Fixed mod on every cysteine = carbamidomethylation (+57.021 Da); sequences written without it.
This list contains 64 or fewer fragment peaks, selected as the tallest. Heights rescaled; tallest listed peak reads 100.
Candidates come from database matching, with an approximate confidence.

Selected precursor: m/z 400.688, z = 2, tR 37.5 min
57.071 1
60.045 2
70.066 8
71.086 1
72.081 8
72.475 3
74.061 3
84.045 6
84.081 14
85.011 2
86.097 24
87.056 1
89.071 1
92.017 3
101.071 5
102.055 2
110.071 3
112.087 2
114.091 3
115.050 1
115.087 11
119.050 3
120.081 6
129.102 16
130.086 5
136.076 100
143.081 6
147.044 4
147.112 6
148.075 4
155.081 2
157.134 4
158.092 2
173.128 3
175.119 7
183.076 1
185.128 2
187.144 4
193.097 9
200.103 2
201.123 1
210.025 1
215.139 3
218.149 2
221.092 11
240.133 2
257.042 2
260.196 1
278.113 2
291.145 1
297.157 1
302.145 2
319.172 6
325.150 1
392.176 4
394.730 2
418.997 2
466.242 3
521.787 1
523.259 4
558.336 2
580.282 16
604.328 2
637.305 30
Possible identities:
- YGGGFGSR - firm
Mods: none; Backbone bonds with an ion: 6 of 7; Observed mass: 799.361 Da; Order taken from the database: G6-S7
Interpreted peaks:
- 60.05: imm(S)
- 87.06: int GG-CO
- 112.09: imm(R-NH3)
- 115.05: int GG
- 120.08: imm(F)
- 136.08: imm(Y)
- 158.09: y1-NH3
- 175.12: y1
- 193.10: a2
- 221.09: b2
- 278.11: b3
- 302.15: y3-NH3
- 319.17: y3
- 392.18: parent-NH3^2+
- 466.24: y4
- 523.26: y5
- 580.28: y6
- 637.31: y7

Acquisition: Sample species: Drosophila melanogaster. The study maps in vivo protein partners of Dicer-2 in adult fruit flies by anti-GFP immunoprecipitation and mass spectrometry. Dicer-2 null flies complemented with wild-type, helicase-mutant or RNase III-mutant GFP::Dicer-2 were compared with control lines (wild-type and GFP-expressing) after mock (TRIS) or Drosophila C virus injection, in triplicate. Experimental condition: material: whole adult flies; extract: anti-GFP immunoprecipitate. Peptides were produced with trypsin as the protease. Instrument = Q Exactive.